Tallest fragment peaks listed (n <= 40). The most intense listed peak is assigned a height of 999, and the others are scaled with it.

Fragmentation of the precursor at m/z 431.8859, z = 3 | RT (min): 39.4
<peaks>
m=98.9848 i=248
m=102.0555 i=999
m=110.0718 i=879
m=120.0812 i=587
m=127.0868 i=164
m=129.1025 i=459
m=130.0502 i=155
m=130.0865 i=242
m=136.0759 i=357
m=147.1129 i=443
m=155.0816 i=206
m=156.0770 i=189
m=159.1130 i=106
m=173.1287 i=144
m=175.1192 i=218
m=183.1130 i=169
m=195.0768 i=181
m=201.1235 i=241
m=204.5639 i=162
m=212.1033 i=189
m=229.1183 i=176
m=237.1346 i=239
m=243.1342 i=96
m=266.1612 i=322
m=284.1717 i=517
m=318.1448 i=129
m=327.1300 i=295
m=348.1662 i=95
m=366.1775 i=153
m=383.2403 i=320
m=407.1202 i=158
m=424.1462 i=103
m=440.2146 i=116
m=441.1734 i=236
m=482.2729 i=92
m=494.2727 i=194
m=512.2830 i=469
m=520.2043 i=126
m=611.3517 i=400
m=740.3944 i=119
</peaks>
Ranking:
* NPNDLEVEVHK (prob. 0.99)
Theoretical neutral mass: 1292.6361 Da
Neutral mass: 1292.636 Da
Peak assignments: 102.0555 (imm. E), 110.0718 (imm. H), 284.1717 (y2), 512.2830 (y4), 129.1025 (y1-H2O), 147.1129 (y1), 611.3517 (y5), 266.1612 (y2-H2O), 383.2403 (y3), 327.1300 (PND internal), 130.0865 (y1-NH3), 201.1235 (DL-CO internal), 237.1346 (VH internal), 441.1734 (b4), 494.2727 (y4-H2O), 212.1033 (b2), 195.0768 (b2-NH3), 229.1183 (DL internal), 366.1775 (EVH internal), 740.3944 (y6), 440.2146 (PNDL internal), 424.1462 (b4-NH3), 243.1342 (LE internal), 348.1662 (EVH-H2O internal)

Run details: The protein sample was treated with trypsin for digestion. Instrument = Q Exactive.